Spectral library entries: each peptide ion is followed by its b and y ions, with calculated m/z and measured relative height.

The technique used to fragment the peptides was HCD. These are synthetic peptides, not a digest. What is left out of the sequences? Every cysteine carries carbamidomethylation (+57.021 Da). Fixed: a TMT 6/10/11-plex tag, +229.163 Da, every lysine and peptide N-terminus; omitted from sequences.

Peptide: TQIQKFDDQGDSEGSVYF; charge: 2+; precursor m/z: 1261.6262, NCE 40
add_peak(867.957, 999) (b11++)
add_peak(459.276, 830) (b2)
add_peak(331.218, 477) (b1)
add_peak(700.419, 446) (b4)
add_peak(572.361, 415) (b3)
add_peak(1004.505, 307) (b14++)
add_peak(975.994, 261) (b13++)
add_peak(329.150, 200) (y2)
add_peak(911.473, 200) (b12++)
add_peak(781.933, 184) (b9++)
add_peak(1048.021, 184) (b15++)
add_peak(1057.677, 138) (b5)
add_peak(810.443, 123) (b10++)
add_peak(1319.772, 123) (b7)
add_peak(1434.799, 123) (b8)
add_peak(166.086, 46) (y1)
add_peak(1204.745, 46) (b6)

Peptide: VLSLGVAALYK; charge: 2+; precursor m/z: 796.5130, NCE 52
add_peak(329.239, 999) (b1)
add_peak(442.323, 509) (b2)
add_peak(529.355, 470) (b3)
add_peak(699.460, 400) (b5)
add_peak(376.276, 220) (y1)
add_peak(539.339, 120) (y2)
add_peak(642.439, 110) (b4)
add_peak(798.529, 100) (b6)
add_peak(869.566, 60) (b7)
add_peak(652.423, 40) (y3)
add_peak(723.460, 20) (y4)
add_peak(794.497, 10) (y5)
add_peak(940.603, 10) (b8)

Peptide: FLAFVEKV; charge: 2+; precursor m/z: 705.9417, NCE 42
add_peak(377.239, 999) (b1)
add_peak(561.360, 749) (b3)
add_peak(490.323, 649) (b2)
add_peak(708.428, 539) (b4)
add_peak(604.387, 380) (y3)
add_peak(475.344, 370) (y2)
add_peak(703.455, 240) (y4)
add_peak(807.497, 230) (b5)
add_peak(921.561, 190) (y6)
add_peak(850.524, 180) (y5)
add_peak(936.539, 170) (b6)
add_peak(1034.645, 140) (y7)
add_peak(647.402, 60) (b7++)

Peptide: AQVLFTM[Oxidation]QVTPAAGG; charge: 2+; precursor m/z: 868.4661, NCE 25
add_peak(372.188, 999) (y5)
add_peak(1364.745, 629) (b10)
add_peak(1263.697, 340) (b9)
add_peak(473.235, 310) (y6)
add_peak(788.487, 250) (b5)
add_peak(641.418, 200) (b4)
add_peak(1164.628, 150) (b8)
add_peak(889.534, 140) (b6)
add_peak(1036.570, 110) (b7)
add_peak(528.334, 60) (b3)
add_peak(204.098, 40) (y3)
add_peak(275.135, 30) (y4)
add_peak(301.207, 30) (b1)
add_peak(429.266, 30) (b2)

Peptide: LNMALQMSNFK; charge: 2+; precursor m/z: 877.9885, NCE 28
add_peak(772.459, 999) (b5)
add_peak(343.254, 833) (b1)
add_peak(659.375, 833) (b4)
add_peak(855.460, 833) (y5)
add_peak(900.517, 833) (b6)
add_peak(983.518, 833) (y6)
add_peak(1412.723, 833) (y10)
add_peak(376.276, 666) (y1)
add_peak(724.419, 666) (y4)
add_peak(1096.602, 666) (y7)
add_peak(457.297, 500) (b2)
add_peak(588.338, 500) (b3)
add_peak(1167.639, 500) (y8)
add_peak(523.344, 333) (y2)
add_peak(637.387, 333) (y3)
add_peak(1031.558, 333) (b7)
add_peak(1298.680, 333) (y9)
add_peak(1379.701, 333) (b10)
add_peak(1118.590, 166) (b8)
add_peak(1232.633, 166) (b9)

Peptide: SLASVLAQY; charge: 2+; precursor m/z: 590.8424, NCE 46
add_peak(588.355, 999) (b4)
add_peak(501.323, 390) (b3)
add_peak(687.424, 370) (b5)
add_peak(430.286, 200) (b2)
add_peak(317.202, 130) (b1)
add_peak(182.081, 90) (y1)
add_peak(800.508, 80) (b6)

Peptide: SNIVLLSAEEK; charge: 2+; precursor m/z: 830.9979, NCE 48
add_peak(431.245, 999) (b2)
add_peak(544.329, 629) (b3)
add_peak(643.398, 400) (b4)
add_peak(317.202, 380) (b1)
add_peak(376.276, 230) (y1)
add_peak(756.482, 150) (b5)
add_peak(505.318, 120) (y2)
add_peak(792.430, 60) (y5)
add_peak(634.361, 40) (y3)
add_peak(705.398, 40) (y4)
add_peak(869.566, 30) (b6)
add_peak(905.514, 30) (y6)
add_peak(1018.598, 20) (y7)
add_peak(956.598, 10) (b7)

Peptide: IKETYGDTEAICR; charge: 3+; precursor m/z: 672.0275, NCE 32
add_peak(633.361, 999) (b7++)
add_peak(783.924, 789) (b10++)
add_peak(748.406, 729) (b9++)
add_peak(749.361, 599) (y6)
add_peak(415.281, 400) (b3++)
add_peak(175.119, 330) (y1)
add_peak(465.805, 320) (b4++)
add_peak(519.271, 310) (y4)
add_peak(836.414, 290) (y12++)
add_peak(840.466, 260) (b11++)
add_peak(921.409, 260) (y8)
add_peak(547.337, 240) (b5++)
add_peak(920.482, 200) (b12++)
add_peak(683.885, 180) (b8++)
add_peak(1185.521, 150) (y10)
add_peak(1084.473, 140) (y9)
add_peak(343.254, 110) (b1)
add_peak(575.847, 100) (b6++)
add_peak(350.760, 90) (b2++)
add_peak(648.313, 90) (y5)
add_peak(335.150, 60) (y2)
add_peak(864.388, 60) (y7)
add_peak(1314.563, 60) (y11)
add_peak(448.234, 40) (y3)
add_peak(1566.842, 20) (b10)
add_peak(1265.714, 10) (b7)

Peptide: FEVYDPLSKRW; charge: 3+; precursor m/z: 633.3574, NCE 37
add_peak(508.316, 999) (y6++)
add_peak(883.440, 619) (b5)
add_peak(506.281, 100) (b2)
add_peak(605.350, 90) (b3)
add_peak(768.413, 40) (b4)
add_peak(1015.625, 40) (y6)
add_peak(377.239, 30) (b1)
add_peak(696.896, 20) (y9++)
add_peak(761.417, 10) (y10++)
add_peak(769.437, 10) (b9++)
add_peak(805.488, 10) (y4)

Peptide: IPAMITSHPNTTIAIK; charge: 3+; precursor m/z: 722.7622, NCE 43
add_peak(343.254, 999) (b1)
add_peak(376.276, 759) (y1)
add_peak(560.397, 639) (y3)
add_peak(642.385, 490) (b4)
add_peak(489.360, 420) (y2)
add_peak(511.344, 280) (b3)
add_peak(673.481, 170) (y4)
add_peak(755.469, 160) (b5)
add_peak(856.516, 140) (b6)
add_peak(943.548, 130) (b7)
add_peak(1086.672, 130) (y8)
add_peak(774.529, 110) (y5)
add_peak(875.576, 70) (y6)
add_peak(989.619, 50) (y7)
add_peak(440.307, 30) (b2)
add_peak(540.807, 20) (b8++)
add_peak(1080.607, 20) (b8)
add_peak(646.355, 10) (b10++)

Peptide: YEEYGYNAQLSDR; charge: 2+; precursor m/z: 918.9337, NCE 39
add_peak(175.119, 999) (y1)
add_peak(651.319, 519) (b3)
add_peak(871.404, 460) (b5)
add_peak(522.276, 410) (b2)
add_peak(393.234, 320) (b1)
add_peak(1148.510, 290) (b7)
add_peak(1186.549, 280) (y10)
add_peak(1023.485, 240) (y9)
add_peak(814.382, 220) (b4)
add_peak(1034.467, 210) (b6)
add_peak(1315.591, 200) (y11)
add_peak(1219.547, 150) (b8)
add_peak(1444.634, 150) (y12)
add_peak(490.262, 130) (y4)
add_peak(290.146, 110) (y2)
add_peak(377.178, 100) (y3)
add_peak(618.321, 90) (y5)
add_peak(689.358, 80) (y6)
add_peak(1662.749, 80) (b12)

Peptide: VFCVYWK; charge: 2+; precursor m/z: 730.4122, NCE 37
add_peak(329.239, 999) (b1)
add_peak(376.276, 739) (y1)
add_peak(562.355, 719) (y2)
add_peak(725.418, 699) (y3)
add_peak(636.338, 629) (b3)
add_peak(735.406, 519) (b4)
add_peak(898.469, 440) (b5)
add_peak(1131.586, 430) (y6)
add_peak(476.307, 380) (b2)
add_peak(824.487, 220) (y4)
add_peak(984.517, 220) (y5)
add_peak(1084.549, 80) (b6)

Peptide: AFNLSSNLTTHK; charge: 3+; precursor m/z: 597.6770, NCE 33
add_peak(376.276, 999) (y1)
add_peak(513.335, 977) (y2)
add_peak(614.382, 771) (y3)
add_peak(715.430, 739) (y4)
add_peak(963.510, 706) (b7)
add_peak(257.171, 565) (y2++)
add_peak(562.319, 445) (b3)
add_peak(307.695, 380) (y3++)
add_peak(675.403, 358) (b4)
add_peak(762.435, 304) (b5)
add_peak(849.467, 293) (b6)
add_peak(358.219, 174) (y4++)
add_peak(1076.594, 141) (b8)
add_peak(414.761, 119) (y5++)
add_peak(828.514, 119) (y5)
add_peak(1177.641, 109) (b9)
add_peak(471.782, 98) (y6++)
add_peak(448.276, 76) (b2)
add_peak(301.207, 65) (b1)
add_peak(515.298, 54) (y7++)
add_peak(558.814, 54) (y8++)

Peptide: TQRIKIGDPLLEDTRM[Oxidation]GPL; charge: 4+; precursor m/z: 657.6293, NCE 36
add_peak(457.622, 999) (b8+++)
add_peak(685.930, 110) (b8++)
add_peak(527.668, 100) (b10+++)
add_peak(489.973, 70) (b9+++)
add_peak(565.362, 60) (b11+++)
add_peak(608.377, 60) (b12+++)
add_peak(646.719, 50) (b13+++)
add_peak(790.998, 40) (b10++)
add_peak(690.360, 30) (y6)
add_peak(229.155, 20) (y2)
add_peak(734.456, 20) (b9++)
add_peak(805.387, 20) (y7)
add_peak(934.430, 20) (y8)
add_peak(1257.651, 20) (y11)
add_peak(1047.514, 10) (y9)